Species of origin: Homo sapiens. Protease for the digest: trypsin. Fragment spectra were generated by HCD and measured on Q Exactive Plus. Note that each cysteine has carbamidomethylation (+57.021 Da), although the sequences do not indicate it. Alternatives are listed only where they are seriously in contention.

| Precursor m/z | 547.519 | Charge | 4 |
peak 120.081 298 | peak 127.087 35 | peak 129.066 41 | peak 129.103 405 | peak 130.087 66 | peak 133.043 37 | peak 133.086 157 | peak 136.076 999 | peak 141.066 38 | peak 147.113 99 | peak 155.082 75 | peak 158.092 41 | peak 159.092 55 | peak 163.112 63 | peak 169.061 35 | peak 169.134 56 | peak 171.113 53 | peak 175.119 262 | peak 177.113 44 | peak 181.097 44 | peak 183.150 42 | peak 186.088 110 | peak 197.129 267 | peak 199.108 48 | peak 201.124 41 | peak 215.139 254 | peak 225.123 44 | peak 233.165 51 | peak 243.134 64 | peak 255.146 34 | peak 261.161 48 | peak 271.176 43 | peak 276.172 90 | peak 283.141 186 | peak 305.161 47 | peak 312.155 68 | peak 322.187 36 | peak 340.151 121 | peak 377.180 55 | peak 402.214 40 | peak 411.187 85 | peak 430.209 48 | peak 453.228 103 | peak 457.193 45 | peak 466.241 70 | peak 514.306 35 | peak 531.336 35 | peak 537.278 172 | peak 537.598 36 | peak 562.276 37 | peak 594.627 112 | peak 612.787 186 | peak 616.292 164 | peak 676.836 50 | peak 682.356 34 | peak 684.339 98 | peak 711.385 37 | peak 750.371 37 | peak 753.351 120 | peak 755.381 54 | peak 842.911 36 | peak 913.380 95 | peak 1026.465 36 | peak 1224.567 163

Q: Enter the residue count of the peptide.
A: Number of residues: 17.

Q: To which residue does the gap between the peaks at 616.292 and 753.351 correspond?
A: Taking the difference yields 137.059, in agreement with histidine (H), residue mass 137.059.

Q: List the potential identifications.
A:
  ELYPGQFKPTICHYFMR [98%]

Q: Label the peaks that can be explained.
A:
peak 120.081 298 imm. F | peak 127.087 35 int PG-CO | peak 129.066 41 unknown | peak 129.103 405 unknown | peak 130.087 66 unknown | peak 133.043 37 imm. C(cam) | peak 133.086 157 unknown | peak 136.076 999 imm. Y | peak 141.066 38 unknown | peak 147.113 99 unknown | peak 155.082 75 int PG | peak 158.092 41 y1-NH3 | peak 159.092 55 unknown | peak 163.112 63 unknown | peak 169.061 35 unknown | peak 169.134 56 unknown | peak 171.113 53 int PT-CO | peak 175.119 262 y1 | peak 177.113 44 unknown | peak 181.097 44 int PT-H2O | peak 183.150 42 unknown | peak 186.088 110 int GQ | peak 197.129 267 unknown | peak 199.108 48 int PT | peak 201.124 41 unknown | peak 215.139 254 a2 | peak 225.123 44 b2-H2O | peak 233.165 51 unknown | peak 243.134 64 b2 | peak 255.146 34 unknown | peak 261.161 48 unknown | peak 271.176 43 unknown | peak 276.172 90 int FK | peak 283.141 186 int PGQ | peak 305.161 47 unknown | peak 312.155 68 unknown | peak 322.187 36 unknown | peak 340.151 121 unknown | peak 377.180 55 y5^2+ | peak 402.214 40 unknown | peak 411.187 85 unknown | peak 430.209 48 int PGQF | peak 453.228 103 y3 | peak 457.193 45 y6^2+ | peak 466.241 70 unknown | peak 514.306 35 unknown | peak 531.336 35 unknown | peak 537.278 172 unknown | peak 537.598 36 unknown | peak 562.276 37 y13^3+ | peak 594.627 112 y14^3+ | peak 612.787 186 y9^2+ | peak 616.292 164 y4 | peak 676.836 50 y10^2+ | peak 682.356 34 unknown | peak 684.339 98 unknown | peak 711.385 37 unknown | peak 750.371 37 y11^2+ | peak 753.351 120 y5 | peak 755.381 54 unknown | peak 842.911 36 y13^2+ | peak 913.380 95 y6 | peak 1026.465 36 y7 | peak 1224.567 163 y9

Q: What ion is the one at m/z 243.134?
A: Assignment for m/z 243.134: b2, i.e. the first 2 residues (EL), charge 1+.

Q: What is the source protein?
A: NAD-dependent protein deacetylase sirtuin-2 (SIRT2, Q8IXJ6), residues 137 to 153.